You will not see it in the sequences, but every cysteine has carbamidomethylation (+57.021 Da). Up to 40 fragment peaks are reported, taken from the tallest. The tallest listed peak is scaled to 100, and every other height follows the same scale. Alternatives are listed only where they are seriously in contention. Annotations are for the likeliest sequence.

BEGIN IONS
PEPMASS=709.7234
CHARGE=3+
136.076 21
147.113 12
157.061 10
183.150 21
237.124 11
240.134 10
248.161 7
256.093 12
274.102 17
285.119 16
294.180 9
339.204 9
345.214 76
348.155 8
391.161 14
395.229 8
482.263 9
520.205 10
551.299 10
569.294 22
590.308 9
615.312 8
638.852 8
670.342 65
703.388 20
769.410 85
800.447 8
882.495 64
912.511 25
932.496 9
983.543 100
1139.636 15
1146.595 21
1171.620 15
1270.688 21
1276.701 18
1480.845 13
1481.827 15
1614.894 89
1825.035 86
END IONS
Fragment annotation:
147.113  y1+
157.061  b2-H2O+
240.134  int PAA
248.161  y2+
285.119  b3-H2O+
339.204  int QPI
345.214  y3+
590.308  int PAAVHN
638.852  y12++
912.511  y9+
1139.636  y11+
1276.701  y12+
1614.894  y16+
1825.035  y18+
Likeliest peptide: SSQPIPAAVHNLPSNVAVPTK - high
Mods: none
Monoisotopic mass: 2126.1484 Da
Mass error: -0.0 ppm
Share of listed intensity explained: 39%
Backbone bonds with an ion: 8 of 20
Protein: Polycomb group protein Psc-like (LOC113501397, A0A7E5WCF4)
Protein positions: 468-488
Precursor neutral mass: 2126.148 Da
Residues whose order the peaks leave open: S1-Q3, P4-I5, P6-V9, N11-L12, P13-V18

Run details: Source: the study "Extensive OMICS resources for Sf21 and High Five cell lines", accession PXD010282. Organisms in this study: Spodoptera frugiperda and Trichoplusia ni. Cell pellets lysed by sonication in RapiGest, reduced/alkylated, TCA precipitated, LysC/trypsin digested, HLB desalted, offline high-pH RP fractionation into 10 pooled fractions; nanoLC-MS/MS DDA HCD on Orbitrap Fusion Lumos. Sample details: strain: High Five; material: cells; extract: tryptic peptides, high pH reversed-phase prefractionated; method: MaxQuant Andromeda peak list, HCD FTMS. The enzyme used for digestion was trypsin. Fragment peaks have been charge-reduced to 1+ wherever their charge could be determined.